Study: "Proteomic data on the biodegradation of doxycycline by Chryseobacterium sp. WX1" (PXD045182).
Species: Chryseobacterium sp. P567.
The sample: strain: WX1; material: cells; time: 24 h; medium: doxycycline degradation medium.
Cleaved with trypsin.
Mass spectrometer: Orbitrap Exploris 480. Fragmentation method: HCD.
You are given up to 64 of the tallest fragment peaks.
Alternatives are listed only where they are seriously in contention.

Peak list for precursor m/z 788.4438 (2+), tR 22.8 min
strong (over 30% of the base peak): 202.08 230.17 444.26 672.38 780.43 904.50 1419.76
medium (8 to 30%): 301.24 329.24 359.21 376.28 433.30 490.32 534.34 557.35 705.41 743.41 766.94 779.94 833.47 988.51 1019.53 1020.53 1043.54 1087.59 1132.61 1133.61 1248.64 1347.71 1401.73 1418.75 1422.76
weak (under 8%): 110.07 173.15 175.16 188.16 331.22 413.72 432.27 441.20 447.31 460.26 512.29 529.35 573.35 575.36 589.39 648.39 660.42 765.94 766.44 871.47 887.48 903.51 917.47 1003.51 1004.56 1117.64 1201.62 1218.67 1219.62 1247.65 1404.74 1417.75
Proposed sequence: (tmt)-VDLN(deam)AQGNTGK(tmt) (prob. 99%)
Precursor error: +3.8 ppm
Explained intensity: 49%
Cleavages seen: 10 of 10
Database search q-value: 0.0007
Protein match: DUF3857 domain-containing protein (EU348_06140, A0A411DK98)
Observed mass: 1574.873 Da
Identified fragments:
376.28 → y(1)
433.30 → y(2)
534.34 → y(3)
648.39 → y(4)
705.41 → y(5)
833.47 → y(6)
904.50 → y(7)
1019.53 → y(8)
1132.61 → y(9)
1247.65 → y(10)
329.24 → b(1)
444.26 → b(2)
557.35 → b(3)
672.38 → b(4)
743.41 → b(5)
871.47 → b(6)
887.48 → y(7)-NH3
301.24 → a(1)
529.35 → a(3)
230.17 → cleaved tag